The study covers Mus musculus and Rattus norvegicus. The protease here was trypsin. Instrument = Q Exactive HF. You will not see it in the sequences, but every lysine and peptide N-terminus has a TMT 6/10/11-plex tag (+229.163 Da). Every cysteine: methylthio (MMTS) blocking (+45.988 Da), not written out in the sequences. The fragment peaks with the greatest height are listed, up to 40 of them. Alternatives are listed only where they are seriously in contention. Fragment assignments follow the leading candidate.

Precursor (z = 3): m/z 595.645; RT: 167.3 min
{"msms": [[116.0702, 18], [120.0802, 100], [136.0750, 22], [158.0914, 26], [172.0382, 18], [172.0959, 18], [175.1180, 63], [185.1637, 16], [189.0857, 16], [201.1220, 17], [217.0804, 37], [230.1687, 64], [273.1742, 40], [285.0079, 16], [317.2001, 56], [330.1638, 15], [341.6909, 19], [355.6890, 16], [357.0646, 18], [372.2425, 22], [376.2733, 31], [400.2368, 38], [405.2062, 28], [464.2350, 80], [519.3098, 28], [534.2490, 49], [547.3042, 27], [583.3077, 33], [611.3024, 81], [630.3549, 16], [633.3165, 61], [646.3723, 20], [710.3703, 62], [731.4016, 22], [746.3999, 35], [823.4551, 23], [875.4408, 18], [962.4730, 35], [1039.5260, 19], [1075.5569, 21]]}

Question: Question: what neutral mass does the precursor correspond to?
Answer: The neutral mass is 1783.913 Da, from (m/z − 1.00728) × 3.

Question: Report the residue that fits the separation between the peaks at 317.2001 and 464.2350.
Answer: With a residue mass of 147.0354, methionine (M) with oxidation matches the gap of 147.0349.

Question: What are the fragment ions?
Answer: y1 = 175.12, y3 = 405.21, y4 = 534.25, y5 = 633.32, y6 = 746.40, y7 = 875.44, y8 = 962.47, y9 = 1075.56, b1 = 317.20, b2 = 464.24, b3 = 611.30, b4 = 710.37, b5 = 823.46, b7 = 1039.53, y1-NH3 = 158.09, b2-CH4SO = 400.24, b3-CH4SO = 547.30, b4-CH4SO = 646.37, a3 = 583.31, int. SE-CO = 189.09, int. LS = 201.12, int. SE = 217.08, int. LSE = 330.16, imm. F = 120.08, whole tag = 230.17

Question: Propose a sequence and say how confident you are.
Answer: SM(+15.99)FVLSELVETER
Certainty: 0.99
Close rivals: none